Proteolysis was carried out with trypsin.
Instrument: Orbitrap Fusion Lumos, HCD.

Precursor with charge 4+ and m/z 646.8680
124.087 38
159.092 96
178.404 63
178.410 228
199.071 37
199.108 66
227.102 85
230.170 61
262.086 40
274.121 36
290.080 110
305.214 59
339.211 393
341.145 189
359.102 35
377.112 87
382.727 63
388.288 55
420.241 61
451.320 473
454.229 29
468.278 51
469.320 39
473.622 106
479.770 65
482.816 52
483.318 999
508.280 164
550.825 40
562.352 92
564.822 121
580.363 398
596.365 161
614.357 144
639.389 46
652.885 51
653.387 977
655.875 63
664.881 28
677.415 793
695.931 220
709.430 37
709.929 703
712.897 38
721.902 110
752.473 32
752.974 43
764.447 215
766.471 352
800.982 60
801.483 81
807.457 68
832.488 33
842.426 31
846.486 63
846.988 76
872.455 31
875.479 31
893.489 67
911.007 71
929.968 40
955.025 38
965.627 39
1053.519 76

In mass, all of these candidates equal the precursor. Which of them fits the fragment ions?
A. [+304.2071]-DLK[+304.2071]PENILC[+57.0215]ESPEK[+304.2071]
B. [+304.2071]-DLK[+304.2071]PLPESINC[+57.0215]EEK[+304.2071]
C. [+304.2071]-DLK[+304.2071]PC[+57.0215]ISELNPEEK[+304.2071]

Option A, [+304.2071]-DLK[+304.2071]PENILC[+57.0215]ESPEK[+304.2071]. Matched b and y ions: 17 for A, 6 for B and 5 for C.

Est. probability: 0.99
Marked peaks: 451.320 = y1 | 580.363 = y2 | 677.415 = y3 | 339.211 = y3^2 | 764.447 = y4 | 382.727 = y4^2 | 893.489 = y5 | 1053.519 = y6 | 420.241 = b1 | 965.627 = b3 | 483.318 = b3^2 | 596.365 = b5^2 | 653.387 = b6^2 | 709.929 = b7^2 | 766.471 = b8^2 | 846.486 = b9^2 | 911.007 = b10^2 | 562.352 = y2-18 | 875.479 = y5-18 | 199.108 = PE-28 internal | 227.102 = PE internal | 262.086 = C[+57.0215]E-28 internal | 274.121 = LC[+57.0215] internal | 290.080 = C[+57.0215]E internal | 341.145 = PEN internal | 359.102 = C[+57.0215]ES-18 internal | 377.112 = C[+57.0215]ES internal | 454.229 = PENI internal | 305.214 = intact tag | 846.988 = b9^2 13C